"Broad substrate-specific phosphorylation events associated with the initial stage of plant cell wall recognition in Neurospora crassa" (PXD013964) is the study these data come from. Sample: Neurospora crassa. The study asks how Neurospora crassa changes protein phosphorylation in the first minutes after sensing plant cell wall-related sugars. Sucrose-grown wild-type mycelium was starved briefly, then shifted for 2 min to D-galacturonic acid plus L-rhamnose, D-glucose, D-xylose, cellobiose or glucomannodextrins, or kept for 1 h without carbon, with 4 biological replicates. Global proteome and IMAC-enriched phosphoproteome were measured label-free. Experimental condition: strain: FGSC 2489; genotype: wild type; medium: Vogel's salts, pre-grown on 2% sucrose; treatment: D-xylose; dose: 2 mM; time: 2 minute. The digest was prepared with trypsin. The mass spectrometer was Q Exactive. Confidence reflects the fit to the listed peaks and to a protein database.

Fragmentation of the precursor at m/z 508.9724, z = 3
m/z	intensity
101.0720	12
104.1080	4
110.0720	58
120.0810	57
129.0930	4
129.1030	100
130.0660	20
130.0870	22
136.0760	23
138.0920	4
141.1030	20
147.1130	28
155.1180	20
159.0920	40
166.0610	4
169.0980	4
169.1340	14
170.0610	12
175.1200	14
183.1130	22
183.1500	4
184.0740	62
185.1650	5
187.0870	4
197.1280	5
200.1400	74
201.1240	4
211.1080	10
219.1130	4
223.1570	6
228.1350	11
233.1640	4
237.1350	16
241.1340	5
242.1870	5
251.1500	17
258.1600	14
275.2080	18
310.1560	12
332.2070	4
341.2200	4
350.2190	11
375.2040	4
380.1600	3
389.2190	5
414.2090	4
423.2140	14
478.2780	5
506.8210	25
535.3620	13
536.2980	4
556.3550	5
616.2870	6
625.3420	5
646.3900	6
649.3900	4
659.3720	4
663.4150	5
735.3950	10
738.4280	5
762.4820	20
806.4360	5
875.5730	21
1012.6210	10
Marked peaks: 147.1130 y1 | 275.2080 y2 | 535.3620 y4 | 663.4150 y5 | 332.2070 y5++ | 762.4820 y6 | 875.5730 y7 | 1012.6210 y8 | 506.8210 y8++ | 556.3550 y9++ | 649.3900 y10++ | 228.1350 b2 | 414.2090 b3 | 129.1030 y1-H2O | 130.0870 y1-NH3 | 646.3900 y5-NH3 | 211.1080 b2-NH3 | 200.1400 a2 | 223.1570 internal HL-CO | 237.1350 internal VH | 242.1870 internal LK | 251.1500 internal HL | 341.2200 internal LVQ | 350.2190 internal VHL | 375.2040 internal VQF | 389.2190 internal QFL | 423.2140 internal WVH | 478.2780 internal HLVQ | 536.2980 internal LWVH | 101.0720 immonium Q | 110.0720 immonium H | 120.0810 immonium F | 159.0920 immonium W
Putative IDs: {"NLWVHLVQFLKK": "99%"}
Chemical formula: C75H117N19O15; Theoretical neutral mass: 1523.8977 Da; Precursor error: -1.5 ppm; Explained intensity: 66%; Bonds covered: 9 of 11; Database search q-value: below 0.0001; Protein: DEAD/DEAH box RNA helicase (NCU01857, Q7SHE9); Species: Neurospora crassa; Neutral mass: 1523.895 Da; Residues whose order the peaks leave open: N1-L2, F9-L10